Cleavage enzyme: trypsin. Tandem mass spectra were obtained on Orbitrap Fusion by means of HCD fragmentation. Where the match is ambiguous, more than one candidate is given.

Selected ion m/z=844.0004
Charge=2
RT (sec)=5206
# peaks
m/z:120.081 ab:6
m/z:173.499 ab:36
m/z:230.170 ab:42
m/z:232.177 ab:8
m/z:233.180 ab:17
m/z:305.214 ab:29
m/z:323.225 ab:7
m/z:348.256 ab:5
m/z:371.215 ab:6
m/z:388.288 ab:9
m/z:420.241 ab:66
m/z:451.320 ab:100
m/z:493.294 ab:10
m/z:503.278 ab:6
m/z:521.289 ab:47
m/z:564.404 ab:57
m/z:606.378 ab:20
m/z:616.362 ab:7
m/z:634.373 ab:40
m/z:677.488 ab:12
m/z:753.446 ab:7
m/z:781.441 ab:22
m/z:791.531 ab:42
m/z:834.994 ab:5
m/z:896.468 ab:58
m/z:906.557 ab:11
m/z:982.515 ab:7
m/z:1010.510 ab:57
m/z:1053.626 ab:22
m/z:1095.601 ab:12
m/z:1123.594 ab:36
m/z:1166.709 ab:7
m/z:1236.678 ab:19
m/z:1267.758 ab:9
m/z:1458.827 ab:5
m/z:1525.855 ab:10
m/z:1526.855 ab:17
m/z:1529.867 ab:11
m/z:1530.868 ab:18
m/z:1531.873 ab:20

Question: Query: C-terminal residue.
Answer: K, that is, lysine.

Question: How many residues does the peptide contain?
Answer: Length: 9 residues.

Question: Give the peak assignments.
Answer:
- 451.320: y1
- 564.404: y2
- 677.488: y3
- 791.531: y4
- 906.557: y5
- 1053.626: y6
- 1166.709: y7
- 1267.758: y8
- 420.241: b1
- 521.289: b2
- 634.373: b3
- 781.441: b4
- 896.468: b5
- 1010.510: b6
- 1123.594: b7
- 1236.678: b8
- 503.278: b2-H2O
- 616.362: b3-H2O
- 493.294: a2
- 606.378: a3
- 753.446: a4
- 982.515: a6
- 1095.601: a7
- 834.994: prec-H2O^2
- 120.081: Imm-F
- 305.214: cleaved tag

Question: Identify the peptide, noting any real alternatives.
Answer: (tmtpro)-DTIFDNILK(tmtpro) - near certain, 99%